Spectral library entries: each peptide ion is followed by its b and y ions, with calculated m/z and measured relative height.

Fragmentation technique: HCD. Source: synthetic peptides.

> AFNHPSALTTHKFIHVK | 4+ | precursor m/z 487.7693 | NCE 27
147.113	11	y1
192.124	2	y3 2+
219.113	11	b2
246.181	8	y2
383.240	3	y3
419.714	2	b8 2+
454.777	3	y7 2+
493.621	17	y13 3+
505.301	3	y8 2+
539.307	21	y14 3+
555.825	11	y9 2+
568.299	10	b15 3+
577.321	97	y15 3+
612.367	3	y10 2+
626.344	89	y16 3+
643.393	8	y5
647.885	3	y11 2+
691.401	14	y12 2+
725.337	3	b7
739.928	100	y13 2+
771.488	8	y6
808.457	4	y14 2+
1110.642	2	y9

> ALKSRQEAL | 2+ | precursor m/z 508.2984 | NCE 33
132.102	20	y1
185.128	14	b2
203.139	8	y2
407.233	29	b7 2+
416.238	67	y7 2+
442.751	24	b8 2+
472.780	23	y8 2+
556.357	5	b5
616.341	6	y5
703.373	99	y6
813.458	24	b7
831.468	100	y7
884.495	15	b8

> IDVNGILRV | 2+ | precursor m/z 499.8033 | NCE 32
118.086	26	y1
229.118	53	b2
274.187	12	y2
387.271	17	y3
500.355	34	y4
557.377	51	y5
671.420	100	y6
770.488	90	y7
885.515	88	y8

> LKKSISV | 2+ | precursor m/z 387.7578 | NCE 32
118.086	65	y1
205.118	95	y2
229.160	1	b4 2+
242.186	19	b2
285.702	3	b5 2+
318.202	3	y3
329.218	30	b6 2+
331.216	10	y6 2+
370.281	6	b3
405.234	3	y4
457.313	48	b4
533.329	93	y5
570.397	16	b5
657.429	17	b6
661.424	100	y6

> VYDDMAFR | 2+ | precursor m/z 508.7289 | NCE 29
175.119	6	y1
263.139	10	b2
322.187	3	y2
378.166	2	b3
393.224	7	y3
459.195	2	y7 2+
524.265	20	y4
639.292	23	y5
754.319	100	y6
917.382	44	y7

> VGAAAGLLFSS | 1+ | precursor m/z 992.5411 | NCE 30
157.097	2	b2
193.082	3	y2
228.134	12	b3
299.171	21	b4
340.150	13	y3
370.208	25	b5
427.230	40	b6
453.234	4	y4
540.314	100	b7
566.318	2	y5
623.340	5	y6
653.398	43	b8
694.377	4	y7
765.414	2	y8
800.466	10	b9
887.499	3	b10

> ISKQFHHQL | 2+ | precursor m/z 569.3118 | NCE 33
201.123	14	b2
260.160	16	y2
329.218	9	b3
397.219	60	y3
439.735	7	b7 2+
457.277	17	b4
469.254	31	y7 2+
503.764	29	b8 2+
512.770	100	y8 2+
534.278	30	y4
681.347	30	y5
741.404	19	b6
809.405	35	y6
878.463	21	b7
937.500	33	y7
1006.522	6	b8
1024.532	39	y8

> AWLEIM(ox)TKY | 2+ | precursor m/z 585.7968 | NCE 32
182.081	78	y1
258.124	100	b2
310.176	13	y2
371.208	6	b3
411.224	11	y3
500.250	6	b4
550.278	2	y8 2+
558.259	17	y4
671.343	27	y5
800.386	41	y6
913.470	88	y7
989.512	18	b8

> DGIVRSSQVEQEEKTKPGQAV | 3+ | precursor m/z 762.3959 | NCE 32
118.086	17	y1
173.056	4	b2
189.123	25	y2
286.140	42	b3
317.182	4	y3
385.208	4	b4
414.751	17	y8 2+
422.220	29	b8 2+
471.256	96	y5
471.754	21	b9 2+
479.272	8	y9 2+
536.275	17	b10 2+
541.309	17	b5
543.793	8	y10 2+
599.351	33	y6
600.304	12	b11 2+
607.822	21	y11 2+
628.341	8	b6
664.826	12	b12 2+
672.344	12	y12 2+
700.399	50	y7
715.373	21	b7
828.494	33	y8
843.432	100	b8
843.918	17	b15 2+
907.966	21	b16 2+
942.500	67	b9
957.536	25	y9
985.003	4	b18 2+
1049.032	4	b19 2+
1071.543	54	b10
1086.579	17	y10
1199.601	8	b11
1214.638	8	y11
1328.644	4	b12

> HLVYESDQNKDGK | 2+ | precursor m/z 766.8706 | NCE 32
147.113	2	y1
204.134	12	y2
251.150	100	b2
319.161	12	y3
350.219	37	b3
447.256	8	y4
513.282	9	b4
561.299	6	y5
642.325	7	b5
665.307	8	b11 2+
689.358	10	y6
698.341	5	y12 2+
804.385	4	y7
844.384	6	b7
891.417	17	y8
1020.459	14	y9
1183.523	43	y10
1214.580	4	b10
1282.591	73	y11
1329.607	5	b11
1395.675	17	y12

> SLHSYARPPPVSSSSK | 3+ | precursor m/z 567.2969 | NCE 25
147.113	4	y1
201.123	6	b2
234.145	2	y2
338.182	24	b3
408.209	12	y4
425.214	4	b4
443.237	6	y9 2+
456.738	2	b8 2+
505.264	2	b9 2+
556.807	10	y11 2+
603.325	2	b11 2+
638.338	18	y12 2+
681.854	100	y13 2+
691.362	2	y7
733.873	2	b14 2+
750.384	50	y14 2+
777.389	2	b15 2+
815.416	4	b7
885.468	6	y9

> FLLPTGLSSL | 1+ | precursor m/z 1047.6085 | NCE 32
219.134	3	y2
261.160	24	b2
306.166	6	y3
374.244	6	b3
419.250	1	y4
471.297	1	b4
476.271	4	y5
577.319	4	y6
629.366	18	b6
674.372	100	y7
742.450	6	b7
787.456	16	y8
829.482	2	b8